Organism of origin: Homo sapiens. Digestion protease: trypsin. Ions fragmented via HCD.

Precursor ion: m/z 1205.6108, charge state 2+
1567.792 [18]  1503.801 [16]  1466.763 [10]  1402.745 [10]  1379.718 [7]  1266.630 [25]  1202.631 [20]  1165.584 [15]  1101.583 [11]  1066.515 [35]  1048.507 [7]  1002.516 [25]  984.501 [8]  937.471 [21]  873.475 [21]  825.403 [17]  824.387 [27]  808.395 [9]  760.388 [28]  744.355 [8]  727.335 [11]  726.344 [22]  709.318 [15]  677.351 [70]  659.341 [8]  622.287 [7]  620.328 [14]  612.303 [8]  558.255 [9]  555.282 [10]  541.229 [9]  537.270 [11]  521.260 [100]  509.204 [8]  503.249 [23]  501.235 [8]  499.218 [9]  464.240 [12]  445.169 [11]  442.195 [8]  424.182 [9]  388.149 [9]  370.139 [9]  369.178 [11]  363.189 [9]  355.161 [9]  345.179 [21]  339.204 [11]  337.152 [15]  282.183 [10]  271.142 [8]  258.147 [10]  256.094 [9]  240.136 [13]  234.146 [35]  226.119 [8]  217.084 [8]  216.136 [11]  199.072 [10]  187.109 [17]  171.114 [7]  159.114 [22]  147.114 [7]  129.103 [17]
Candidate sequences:
1) SVLGSENGVTSLTVELM(+15.99)GVGTESK (99%)
Modifications: oxidation on M17; Molecular formula: C100H172N26O40S; Monoisotopic mass: 2409.1945 Da; Precursor error: +5.2 ppm; Bond coverage: 16 of 23; Species: Homo sapiens; Precursor neutral mass: 2409.207 Da; Order not fixed by the main ion series: S1-V2, L3-G8, T10-S11
Annotated peaks: [(129.103, "y1-18"), (147.114, "y1"), (159.114, "a2"), (171.114, "internal-LG"), (187.109, "b2"), (199.072, "internal-SE-18"), (216.136, "y2-18"), (217.084, "internal-SE"), (234.146, "y2"), (240.136, "internal-LGS-18"), (258.147, "internal-LGS"), (271.142, "internal-NGV"), (282.183, "b3-18"), (339.204, "b4-18"), (345.179, "y3-18"), (363.189, "y3"), (388.149, "internal-GSEN"), (464.240, "y4"), (503.249, "y5-18"), (521.260, "y5"), (555.282, "b6-18"), (620.328, "y6"), (659.341, "y7-18"), (677.351, "y7"), (726.344, "b8-18"), (727.335, "b8-17"), (744.355, "b8"), (760.388, "y8-64"), (824.387, "y8"), (873.475, "y9-64"), (937.471, "y9"), (1002.516, "y10-64"), (1048.507, "y10-18"), (1066.515, "y10"), (1101.583, "y11-64"), (1165.584, "y11"), (1202.631, "y12-64"), (1266.630, "y12"), (1379.718, "y13"), (1402.745, "y14-64"), (1503.801, "y15-64"), (1567.792, "y15")]